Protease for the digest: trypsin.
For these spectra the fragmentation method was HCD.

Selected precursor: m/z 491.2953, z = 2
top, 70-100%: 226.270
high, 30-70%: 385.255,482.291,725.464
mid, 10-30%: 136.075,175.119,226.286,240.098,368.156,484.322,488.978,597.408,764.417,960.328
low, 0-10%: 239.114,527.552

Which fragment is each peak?
y1 +R at 175.12, y3 +PI at 385.26, y4 +V at 484.32, y5 +I at 597.41, y6 +Q at 725.46, b2-H2O at 239.11, b2-NH3 at 240.10, b3-NH3 at 368.16, prec-H2O++ at 482.29

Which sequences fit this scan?
QQQIVPIR [99%]

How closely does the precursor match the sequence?
Calculated m/z: 491.2956; error: -0.7 ppm.